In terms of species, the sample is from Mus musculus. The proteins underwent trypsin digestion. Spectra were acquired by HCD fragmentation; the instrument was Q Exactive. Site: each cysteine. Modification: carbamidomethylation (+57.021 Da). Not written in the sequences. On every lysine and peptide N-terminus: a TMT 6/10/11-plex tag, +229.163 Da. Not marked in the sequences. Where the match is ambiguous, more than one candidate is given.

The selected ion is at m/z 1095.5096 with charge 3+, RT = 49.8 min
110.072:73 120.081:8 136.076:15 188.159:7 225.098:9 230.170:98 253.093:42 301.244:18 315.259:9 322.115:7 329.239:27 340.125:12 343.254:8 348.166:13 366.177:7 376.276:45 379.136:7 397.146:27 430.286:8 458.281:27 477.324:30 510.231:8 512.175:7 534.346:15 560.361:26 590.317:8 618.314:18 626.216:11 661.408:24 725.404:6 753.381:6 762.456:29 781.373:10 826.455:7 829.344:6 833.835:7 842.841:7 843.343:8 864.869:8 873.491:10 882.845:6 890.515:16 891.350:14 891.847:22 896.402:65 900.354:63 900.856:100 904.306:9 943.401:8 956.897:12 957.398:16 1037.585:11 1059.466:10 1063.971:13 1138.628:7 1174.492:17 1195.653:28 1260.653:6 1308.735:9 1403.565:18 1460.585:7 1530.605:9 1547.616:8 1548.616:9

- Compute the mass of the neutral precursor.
  In daltons, 3283.507, from (m/z − 1.00728) × 3.

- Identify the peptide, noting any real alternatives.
  VECYDYDNDGSHDLIGTFQTTM[Oxidation]TK
Estimated confidence: high, 99%
Other contenders: n/a

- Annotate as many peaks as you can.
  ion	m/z
immonium H	110.072
immonium F	120.081
immonium Y	136.076
internal SH	225.098
cleaved tag	230.170
internal HD	253.093
a1	301.244
internal SHD-18	322.115
b1	329.239
internal SHD	340.125
internal HDL	366.177
y1	376.276
internal DGSH	397.146
a2	430.286
b2	458.281
y2	477.324
y3-64	560.361
a3	590.317
b3	618.314
y4-64	661.408
y4	725.404
a4	753.381
y5-64	762.456
b4	781.373
y5	826.455
b12-18^2	833.835
b12^2	842.841
b12^2+i	843.343
y6-64	890.515
b13-18^2	891.350
b13-17^2	891.847
b5	896.402
b13^2	900.354
b13^2+i	900.856
b14^2	956.897
b14^2+i	957.398
y7-64	1037.585
b6	1059.466
y8-64	1138.628
b7	1174.492
y9-64	1195.653
y10-64	1308.735
b9	1403.565
b10	1460.585
b11	1547.616
b11+i	1548.616

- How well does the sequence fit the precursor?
  Referenced to the computed m/z of 1095.5091, the error is +0.4 ppm.

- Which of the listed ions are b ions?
  b1, b2, b3, b4, b5, b6, b7, b9, b10, b11, b12, b13 and b14.

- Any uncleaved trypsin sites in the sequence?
  Zero.